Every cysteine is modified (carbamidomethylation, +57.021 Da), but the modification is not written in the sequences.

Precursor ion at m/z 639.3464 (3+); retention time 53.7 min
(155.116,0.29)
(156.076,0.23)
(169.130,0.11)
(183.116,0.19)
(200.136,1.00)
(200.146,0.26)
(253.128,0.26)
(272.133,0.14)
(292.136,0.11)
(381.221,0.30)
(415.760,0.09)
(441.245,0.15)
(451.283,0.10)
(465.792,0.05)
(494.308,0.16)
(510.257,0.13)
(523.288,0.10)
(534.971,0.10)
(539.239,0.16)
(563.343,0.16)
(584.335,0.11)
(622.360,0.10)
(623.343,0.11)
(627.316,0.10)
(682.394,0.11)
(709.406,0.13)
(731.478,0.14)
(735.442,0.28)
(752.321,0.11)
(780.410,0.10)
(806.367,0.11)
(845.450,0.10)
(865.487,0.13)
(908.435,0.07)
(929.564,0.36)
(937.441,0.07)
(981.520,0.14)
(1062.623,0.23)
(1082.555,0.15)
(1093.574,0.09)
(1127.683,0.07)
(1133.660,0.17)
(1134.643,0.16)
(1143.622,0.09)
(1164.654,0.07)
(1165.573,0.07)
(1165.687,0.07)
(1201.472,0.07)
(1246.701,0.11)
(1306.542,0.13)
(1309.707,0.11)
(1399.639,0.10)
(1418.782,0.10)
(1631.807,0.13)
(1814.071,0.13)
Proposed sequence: NIGDVGNLANNVLQLKPH (99%)
Chemical formula: C83H138N26O26
Calculated monoisotopic mass: 1915.0276 Da
Mass error: -5.3 ppm
Explained intensity: 39%
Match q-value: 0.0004
Specificity: one end was not made by the enzyme
Ions assigned:
| m/z | ion |
|---|---|
| 156.076 | y1 |
| 253.128 | y2 |
| 381.221 | y3 |
| 494.308 | y4 |
| 622.360 | y5 |
| 735.442 | y6 |
| 1062.623 | y9 |
| 1133.660 | y10 |
| 709.406 | y13^2+ |
| 523.288 | y9-17^2+ |
| 539.239 | b6-17 |
| 200.136 | a2 |
| 441.245 | int. NNVL |

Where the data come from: Proteins were cut into peptides with trypsin. MS instrument: Orbitrap Fusion.